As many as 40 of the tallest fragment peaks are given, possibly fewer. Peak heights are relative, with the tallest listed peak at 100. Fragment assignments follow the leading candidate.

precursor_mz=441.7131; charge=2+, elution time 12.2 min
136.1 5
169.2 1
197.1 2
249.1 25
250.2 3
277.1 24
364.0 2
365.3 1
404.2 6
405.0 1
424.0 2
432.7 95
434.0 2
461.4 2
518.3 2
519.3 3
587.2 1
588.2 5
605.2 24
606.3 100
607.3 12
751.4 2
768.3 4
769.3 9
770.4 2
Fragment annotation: 404.2 -> y4 | 519.3 -> y5 | 606.3 -> y6 | 769.3 -> y7 | 277.1 -> b2 | 364.0 -> b3 | 588.2 -> y6-H2O | 461.4 -> b4-H2O | 249.1 -> a2 | 432.7 -> parent-H2O^2+ | 136.1 -> imm. Y | 405.0 -> y4 isotope | 770.4 -> y7 isotope
Interpretation: IYSN[+0.9840]AGEK
Est. probability: 98%
PTMs: deamidation on N4
Error: -1.6 ppm
Bond coverage: 4 of 7
From protein: Metabotropic glutamate receptor 1 (Grm1, P97772)
Residues: 261-268
Protein's organism: Mus musculus
Measured neutral mass: 881.412 Da
Stretches of unproven order: A5-K8

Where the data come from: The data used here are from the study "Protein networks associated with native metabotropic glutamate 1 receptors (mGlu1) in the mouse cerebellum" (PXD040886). Sampled organism(s): Mus musculus. Proteins were digested with trypsin. Recorded with CID fragmentation (instrument: LTQ Orbitrap). Fragment m/z values are accurate only to about 0.5.